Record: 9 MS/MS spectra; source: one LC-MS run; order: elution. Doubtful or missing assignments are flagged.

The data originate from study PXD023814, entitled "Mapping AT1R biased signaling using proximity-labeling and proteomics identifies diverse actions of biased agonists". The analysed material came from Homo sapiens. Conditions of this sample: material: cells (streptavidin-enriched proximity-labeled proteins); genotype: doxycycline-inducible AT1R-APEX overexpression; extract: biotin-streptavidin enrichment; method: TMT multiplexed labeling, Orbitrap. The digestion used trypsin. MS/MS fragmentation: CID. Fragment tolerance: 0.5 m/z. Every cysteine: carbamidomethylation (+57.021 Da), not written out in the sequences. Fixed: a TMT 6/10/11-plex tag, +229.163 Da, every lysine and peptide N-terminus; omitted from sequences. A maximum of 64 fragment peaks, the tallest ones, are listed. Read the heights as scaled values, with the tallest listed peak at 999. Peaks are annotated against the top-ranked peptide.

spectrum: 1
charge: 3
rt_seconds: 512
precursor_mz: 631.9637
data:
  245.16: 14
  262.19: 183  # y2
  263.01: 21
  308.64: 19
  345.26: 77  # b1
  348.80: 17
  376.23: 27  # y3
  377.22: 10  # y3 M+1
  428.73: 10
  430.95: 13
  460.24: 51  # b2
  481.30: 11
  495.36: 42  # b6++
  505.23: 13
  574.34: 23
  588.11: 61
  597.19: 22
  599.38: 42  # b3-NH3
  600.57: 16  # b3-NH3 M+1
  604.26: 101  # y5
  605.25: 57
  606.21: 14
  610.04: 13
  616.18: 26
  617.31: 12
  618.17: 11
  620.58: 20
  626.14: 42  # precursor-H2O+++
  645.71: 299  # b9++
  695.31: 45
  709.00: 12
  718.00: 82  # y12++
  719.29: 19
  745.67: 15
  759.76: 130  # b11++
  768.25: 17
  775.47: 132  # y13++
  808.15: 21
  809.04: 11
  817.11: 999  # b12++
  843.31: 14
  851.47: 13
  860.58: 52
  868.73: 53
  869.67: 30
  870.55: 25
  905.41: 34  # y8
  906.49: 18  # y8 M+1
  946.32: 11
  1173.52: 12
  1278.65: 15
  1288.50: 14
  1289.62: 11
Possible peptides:
  DDRPFQ[+0.9840]GEDVENSR | 95%
Matched intensity: 75%; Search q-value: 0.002; Protein match: Afadin (AFDN, P55196); Observed mass: 1892.869 Da; Residues whose order the peaks leave open: R3-Q6, G7-D9, V10-E11, S13-R14

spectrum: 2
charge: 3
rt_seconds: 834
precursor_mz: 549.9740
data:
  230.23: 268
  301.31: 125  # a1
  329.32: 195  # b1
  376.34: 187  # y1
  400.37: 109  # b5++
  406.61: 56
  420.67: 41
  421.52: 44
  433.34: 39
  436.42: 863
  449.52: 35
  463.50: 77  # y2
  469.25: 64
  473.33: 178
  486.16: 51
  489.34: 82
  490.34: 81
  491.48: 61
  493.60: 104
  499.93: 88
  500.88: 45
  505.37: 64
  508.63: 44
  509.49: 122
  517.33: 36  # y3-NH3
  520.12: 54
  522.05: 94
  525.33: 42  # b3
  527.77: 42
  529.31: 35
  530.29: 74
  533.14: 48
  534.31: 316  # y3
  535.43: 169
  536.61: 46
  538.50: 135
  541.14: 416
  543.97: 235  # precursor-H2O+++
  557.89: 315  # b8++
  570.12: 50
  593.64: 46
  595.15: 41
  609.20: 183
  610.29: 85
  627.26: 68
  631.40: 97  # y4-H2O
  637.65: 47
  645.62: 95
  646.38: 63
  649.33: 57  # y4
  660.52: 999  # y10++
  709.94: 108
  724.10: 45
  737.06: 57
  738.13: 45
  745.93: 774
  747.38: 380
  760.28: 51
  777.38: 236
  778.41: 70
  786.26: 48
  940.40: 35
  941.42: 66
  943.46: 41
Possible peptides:
  VPVHDVTDASK with a sodium ion in place of a proton (+21.982 Da); the site is not settled | 90%
Protein match: Filamin-A (FLNA, P21333); Observed mass: 1646.900 Da

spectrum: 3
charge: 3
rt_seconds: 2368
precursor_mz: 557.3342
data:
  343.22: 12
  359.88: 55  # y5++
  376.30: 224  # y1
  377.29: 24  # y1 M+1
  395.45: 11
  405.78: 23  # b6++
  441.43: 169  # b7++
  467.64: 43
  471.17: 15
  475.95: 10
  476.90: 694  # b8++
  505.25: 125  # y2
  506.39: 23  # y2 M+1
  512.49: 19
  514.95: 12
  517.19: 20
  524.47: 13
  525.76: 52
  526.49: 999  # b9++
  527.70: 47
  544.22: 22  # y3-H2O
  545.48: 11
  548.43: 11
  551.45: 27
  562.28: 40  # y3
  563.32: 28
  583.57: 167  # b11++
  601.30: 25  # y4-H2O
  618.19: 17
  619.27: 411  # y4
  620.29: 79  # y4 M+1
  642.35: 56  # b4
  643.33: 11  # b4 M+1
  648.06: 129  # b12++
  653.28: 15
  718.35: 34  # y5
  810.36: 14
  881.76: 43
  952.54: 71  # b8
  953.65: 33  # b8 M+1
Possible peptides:
  ALEVPAAAVGGEK | 99%
Matched intensity: 89%; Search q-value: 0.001; Protein match: Lethal(2) giant larvae protein homolog 1 (LLGL1, Q15334); Observed mass: 1668.981 Da; Residues whose order the peaks leave open: A1-V4, P5-A6

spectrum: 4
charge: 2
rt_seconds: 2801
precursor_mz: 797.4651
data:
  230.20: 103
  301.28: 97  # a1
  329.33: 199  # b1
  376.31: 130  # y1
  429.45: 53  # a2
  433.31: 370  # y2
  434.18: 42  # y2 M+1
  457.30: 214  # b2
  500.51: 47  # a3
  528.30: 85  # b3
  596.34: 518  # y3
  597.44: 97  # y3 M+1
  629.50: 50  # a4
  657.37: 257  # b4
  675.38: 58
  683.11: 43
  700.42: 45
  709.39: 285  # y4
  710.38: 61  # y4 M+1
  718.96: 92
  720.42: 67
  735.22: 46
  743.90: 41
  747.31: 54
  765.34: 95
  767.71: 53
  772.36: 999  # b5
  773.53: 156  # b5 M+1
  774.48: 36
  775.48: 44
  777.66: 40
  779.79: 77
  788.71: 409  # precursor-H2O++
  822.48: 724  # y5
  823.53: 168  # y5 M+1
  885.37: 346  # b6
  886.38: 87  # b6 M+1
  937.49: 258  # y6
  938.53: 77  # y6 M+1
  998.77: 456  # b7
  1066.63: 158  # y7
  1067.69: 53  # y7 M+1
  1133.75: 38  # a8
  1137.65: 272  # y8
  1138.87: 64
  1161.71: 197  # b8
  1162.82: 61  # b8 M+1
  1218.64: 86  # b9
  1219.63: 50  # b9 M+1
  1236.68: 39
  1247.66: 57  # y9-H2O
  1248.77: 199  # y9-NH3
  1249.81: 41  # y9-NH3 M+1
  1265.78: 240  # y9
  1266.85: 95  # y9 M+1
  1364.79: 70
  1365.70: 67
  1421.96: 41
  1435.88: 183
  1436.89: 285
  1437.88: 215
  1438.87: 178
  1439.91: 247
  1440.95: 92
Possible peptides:
  VQAEDLLYGK | 99%
Matched intensity: 76%; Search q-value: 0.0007; Protein match: Phosphatidylinositol 3-kinase regulatory subunit gamma (PIK3R3, Q92569); Observed mass: 1592.916 Da; Residues whose order the peaks leave open: none

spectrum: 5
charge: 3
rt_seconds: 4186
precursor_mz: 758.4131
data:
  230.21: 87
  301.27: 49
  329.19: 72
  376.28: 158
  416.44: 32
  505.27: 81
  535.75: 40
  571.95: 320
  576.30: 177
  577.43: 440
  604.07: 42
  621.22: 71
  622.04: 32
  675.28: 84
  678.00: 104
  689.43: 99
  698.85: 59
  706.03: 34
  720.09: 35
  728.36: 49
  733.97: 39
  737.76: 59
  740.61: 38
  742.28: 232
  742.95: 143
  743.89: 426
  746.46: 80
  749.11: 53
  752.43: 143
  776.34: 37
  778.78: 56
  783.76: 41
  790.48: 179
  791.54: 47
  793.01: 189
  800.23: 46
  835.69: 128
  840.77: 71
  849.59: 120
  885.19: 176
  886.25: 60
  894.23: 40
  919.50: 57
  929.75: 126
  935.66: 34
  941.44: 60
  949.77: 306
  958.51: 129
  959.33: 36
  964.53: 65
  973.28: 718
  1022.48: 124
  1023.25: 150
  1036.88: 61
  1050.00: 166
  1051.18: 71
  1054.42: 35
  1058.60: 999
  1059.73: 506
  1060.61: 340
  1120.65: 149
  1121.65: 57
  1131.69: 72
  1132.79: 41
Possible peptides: unknown
Observed mass: 2272.217 Da

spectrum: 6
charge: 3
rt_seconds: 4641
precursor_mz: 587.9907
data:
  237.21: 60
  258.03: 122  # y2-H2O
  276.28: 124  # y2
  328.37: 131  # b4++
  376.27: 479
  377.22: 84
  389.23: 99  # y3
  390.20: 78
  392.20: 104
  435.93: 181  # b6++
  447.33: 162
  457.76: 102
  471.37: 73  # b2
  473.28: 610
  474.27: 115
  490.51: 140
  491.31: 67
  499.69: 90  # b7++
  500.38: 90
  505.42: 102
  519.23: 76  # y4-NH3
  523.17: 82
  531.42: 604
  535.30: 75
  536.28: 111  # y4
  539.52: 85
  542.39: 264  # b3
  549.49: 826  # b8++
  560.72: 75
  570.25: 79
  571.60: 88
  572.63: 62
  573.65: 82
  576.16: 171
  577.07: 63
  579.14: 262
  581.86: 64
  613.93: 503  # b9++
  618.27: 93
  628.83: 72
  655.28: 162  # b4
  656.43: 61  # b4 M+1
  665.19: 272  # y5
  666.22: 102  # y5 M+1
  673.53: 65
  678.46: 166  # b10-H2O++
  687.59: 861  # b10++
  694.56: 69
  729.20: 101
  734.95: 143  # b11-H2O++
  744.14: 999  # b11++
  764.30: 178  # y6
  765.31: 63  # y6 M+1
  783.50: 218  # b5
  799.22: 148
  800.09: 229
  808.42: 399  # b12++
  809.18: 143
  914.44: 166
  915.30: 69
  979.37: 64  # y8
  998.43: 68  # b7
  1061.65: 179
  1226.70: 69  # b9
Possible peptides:
  LQALQSQVEFLEQ | 90%
Matched intensity: 55%; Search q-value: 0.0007; Protein match: Unconventional myosin-XVIIIa (MYO18A, Q92614); Observed mass: 1760.950 Da; Residues whose order the peaks leave open: L1-Q2

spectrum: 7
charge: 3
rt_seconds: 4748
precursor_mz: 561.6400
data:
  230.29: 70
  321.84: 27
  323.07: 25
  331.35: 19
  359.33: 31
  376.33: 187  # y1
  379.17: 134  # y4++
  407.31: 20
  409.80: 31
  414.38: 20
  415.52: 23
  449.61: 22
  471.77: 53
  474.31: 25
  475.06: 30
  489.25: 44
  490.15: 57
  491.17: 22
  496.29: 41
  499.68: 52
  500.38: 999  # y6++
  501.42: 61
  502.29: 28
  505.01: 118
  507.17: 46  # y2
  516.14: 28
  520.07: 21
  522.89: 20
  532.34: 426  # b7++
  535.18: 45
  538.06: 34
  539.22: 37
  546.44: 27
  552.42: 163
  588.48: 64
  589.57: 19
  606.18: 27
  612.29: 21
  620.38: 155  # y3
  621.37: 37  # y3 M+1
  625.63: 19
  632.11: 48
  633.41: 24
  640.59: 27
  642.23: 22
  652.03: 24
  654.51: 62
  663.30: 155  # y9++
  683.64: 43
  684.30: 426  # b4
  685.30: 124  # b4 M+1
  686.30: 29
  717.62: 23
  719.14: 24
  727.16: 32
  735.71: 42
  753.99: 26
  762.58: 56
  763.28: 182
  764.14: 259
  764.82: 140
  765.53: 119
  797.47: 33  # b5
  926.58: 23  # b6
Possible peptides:
  ELPDLEDLMK plus a sodium ion in place of a proton (+21.982 Da), site not determined | 90%
Protein match: Glyoxalase domain-containing protein 4 (GLOD4, Q9HC38); Observed mass: 1681.898 Da

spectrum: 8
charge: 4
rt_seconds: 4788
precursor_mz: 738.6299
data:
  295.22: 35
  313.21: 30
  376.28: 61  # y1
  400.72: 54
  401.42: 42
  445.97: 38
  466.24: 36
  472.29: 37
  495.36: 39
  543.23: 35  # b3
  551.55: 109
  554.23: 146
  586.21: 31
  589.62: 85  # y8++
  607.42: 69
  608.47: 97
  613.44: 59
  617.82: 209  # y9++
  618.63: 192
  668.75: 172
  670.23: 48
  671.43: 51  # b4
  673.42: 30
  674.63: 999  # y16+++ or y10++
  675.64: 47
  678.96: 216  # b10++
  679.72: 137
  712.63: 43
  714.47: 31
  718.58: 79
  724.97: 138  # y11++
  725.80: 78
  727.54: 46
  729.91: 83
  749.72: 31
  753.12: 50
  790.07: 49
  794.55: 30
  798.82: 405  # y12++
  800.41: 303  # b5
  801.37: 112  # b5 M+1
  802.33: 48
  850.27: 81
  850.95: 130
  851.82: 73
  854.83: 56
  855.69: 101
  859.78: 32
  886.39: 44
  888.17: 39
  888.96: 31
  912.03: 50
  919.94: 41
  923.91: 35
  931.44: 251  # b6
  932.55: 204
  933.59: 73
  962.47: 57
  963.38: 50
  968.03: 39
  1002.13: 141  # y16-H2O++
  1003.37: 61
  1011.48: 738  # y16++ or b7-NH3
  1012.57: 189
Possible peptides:
  LEAQEMPSQLFTLGASEHS[+79.9663]PLK | 70%
  LEAQEMPSQLFTLGAS[+79.9663]EHSPLK | 25%
Protein match: Nectin-2 (NECTIN2, Q92692); Observed mass: 2950.490 Da

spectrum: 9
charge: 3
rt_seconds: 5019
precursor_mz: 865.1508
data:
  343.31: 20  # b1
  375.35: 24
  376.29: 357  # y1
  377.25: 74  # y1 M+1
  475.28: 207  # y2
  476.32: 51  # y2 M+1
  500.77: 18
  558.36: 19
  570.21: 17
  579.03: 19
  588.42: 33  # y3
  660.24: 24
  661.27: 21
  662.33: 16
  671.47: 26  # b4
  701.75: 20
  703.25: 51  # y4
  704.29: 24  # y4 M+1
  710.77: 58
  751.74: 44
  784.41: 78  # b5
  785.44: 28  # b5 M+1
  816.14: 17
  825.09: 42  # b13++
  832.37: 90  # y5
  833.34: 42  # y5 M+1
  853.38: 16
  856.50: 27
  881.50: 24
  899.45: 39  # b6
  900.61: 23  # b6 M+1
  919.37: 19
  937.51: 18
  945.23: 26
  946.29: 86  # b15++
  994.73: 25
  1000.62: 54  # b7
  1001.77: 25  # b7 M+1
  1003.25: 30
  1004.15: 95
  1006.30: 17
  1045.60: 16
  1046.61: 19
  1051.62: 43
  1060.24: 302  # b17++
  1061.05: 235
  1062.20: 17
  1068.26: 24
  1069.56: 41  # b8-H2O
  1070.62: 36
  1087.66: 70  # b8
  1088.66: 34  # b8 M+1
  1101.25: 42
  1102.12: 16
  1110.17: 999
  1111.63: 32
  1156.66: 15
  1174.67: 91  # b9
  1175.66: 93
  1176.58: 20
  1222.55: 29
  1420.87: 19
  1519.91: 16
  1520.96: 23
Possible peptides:
  ISQLLDTSSPTFELEDLVK | 99%
Matched intensity: 45%; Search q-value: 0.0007; Protein match: Secernin-3 (SCRN3, Q0VDG4); Observed mass: 2592.431 Da; Residues whose order the peaks leave open: S2-L4, P10-E13